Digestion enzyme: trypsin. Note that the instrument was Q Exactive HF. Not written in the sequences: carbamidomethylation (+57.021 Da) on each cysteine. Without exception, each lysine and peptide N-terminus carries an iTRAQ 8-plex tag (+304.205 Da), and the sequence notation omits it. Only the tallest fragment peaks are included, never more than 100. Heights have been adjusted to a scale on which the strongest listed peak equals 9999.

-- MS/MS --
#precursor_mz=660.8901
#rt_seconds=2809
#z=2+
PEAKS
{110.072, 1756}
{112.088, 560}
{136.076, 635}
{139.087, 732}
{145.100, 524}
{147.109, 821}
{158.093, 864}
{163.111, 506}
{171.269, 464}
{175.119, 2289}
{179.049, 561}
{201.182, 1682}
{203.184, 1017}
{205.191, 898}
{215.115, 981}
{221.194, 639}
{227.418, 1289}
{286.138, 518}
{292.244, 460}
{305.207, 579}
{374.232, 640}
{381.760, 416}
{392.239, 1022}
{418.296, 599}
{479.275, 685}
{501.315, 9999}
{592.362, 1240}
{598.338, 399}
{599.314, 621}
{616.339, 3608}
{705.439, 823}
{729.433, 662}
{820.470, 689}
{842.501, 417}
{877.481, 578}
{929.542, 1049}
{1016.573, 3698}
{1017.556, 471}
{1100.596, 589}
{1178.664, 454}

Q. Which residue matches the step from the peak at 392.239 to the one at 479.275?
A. Measured gap 87.036 versus residue mass 87.032: a match to serine (S).

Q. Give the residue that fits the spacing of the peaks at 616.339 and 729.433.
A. The two peaks differ by 113.094; this matches leucine or isoleucine (L/I), residue mass 113.084.

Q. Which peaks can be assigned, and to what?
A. 175.119 y1 +R, 501.315 y5, 616.339 y6 +N(deam), 729.433 y7 +I, 842.501 y8 +L, 929.542 y9 +S, 392.239 b1 +S, 479.275 b2 +S, 592.362 b3 +L, 705.439 b4 +I, 820.470 b5 +N(deam), 877.481 b6 +G, 158.093 y1-NH3, 215.115 y2-NH3, 599.314 y6-NH3, 286.138 int. IN(deam)G, 112.088 Imm-R-NH3

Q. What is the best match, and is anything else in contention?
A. SSLIN(deam)GLVGR
Estimated confidence: high, 99%
Competing matches: none found